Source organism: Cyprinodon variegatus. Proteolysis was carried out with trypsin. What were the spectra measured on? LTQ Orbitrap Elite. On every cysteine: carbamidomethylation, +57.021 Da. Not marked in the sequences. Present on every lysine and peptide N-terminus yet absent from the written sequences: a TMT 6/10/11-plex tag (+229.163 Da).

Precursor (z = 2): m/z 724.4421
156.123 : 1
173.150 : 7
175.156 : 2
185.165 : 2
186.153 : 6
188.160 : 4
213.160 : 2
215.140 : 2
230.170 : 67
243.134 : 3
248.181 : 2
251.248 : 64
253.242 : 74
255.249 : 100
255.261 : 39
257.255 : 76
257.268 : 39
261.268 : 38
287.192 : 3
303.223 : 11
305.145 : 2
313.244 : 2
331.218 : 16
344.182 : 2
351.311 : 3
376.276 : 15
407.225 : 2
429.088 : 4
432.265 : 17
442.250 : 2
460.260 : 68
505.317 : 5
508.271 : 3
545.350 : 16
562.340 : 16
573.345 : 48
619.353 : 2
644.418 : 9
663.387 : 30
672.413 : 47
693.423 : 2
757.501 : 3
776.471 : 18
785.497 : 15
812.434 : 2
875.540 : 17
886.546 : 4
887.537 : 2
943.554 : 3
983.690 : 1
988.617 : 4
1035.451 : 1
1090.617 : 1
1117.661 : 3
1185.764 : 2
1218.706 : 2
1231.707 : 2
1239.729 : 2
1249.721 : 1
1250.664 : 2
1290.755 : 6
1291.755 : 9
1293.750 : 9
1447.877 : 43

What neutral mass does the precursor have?
Multiplying (m/z − 1.00728) by 2 gives a neutral mass of 1446.870 Da.

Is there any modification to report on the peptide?
No, there is none to report.

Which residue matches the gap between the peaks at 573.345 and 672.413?
The gap amounts to 99.068; the matching residue is valine (V) at residue mass 99.068.

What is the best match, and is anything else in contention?
TEIVITGEK (prob. 99%)

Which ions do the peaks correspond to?
230.17 tag ion, 303.22 a1, 331.22 b1, 376.28 y1, 432.27 a2, 442.25 b2-H2O, 460.26 b2, 505.32 y2, 545.35 a3, 562.34 y3, 573.35 b3, 644.42 a4, 663.39 y4, 672.41 b4, 757.50 a5, 776.47 y5, 785.50 b5, 875.54 y6, 886.55 b6, 988.62 y7, 1117.66 y8, 1447.88 parent

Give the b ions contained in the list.
b1, b2, b3, b4, b5 and b6.

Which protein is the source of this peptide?
Vigilin (A0A3Q2GMX5), residues 267 to 275.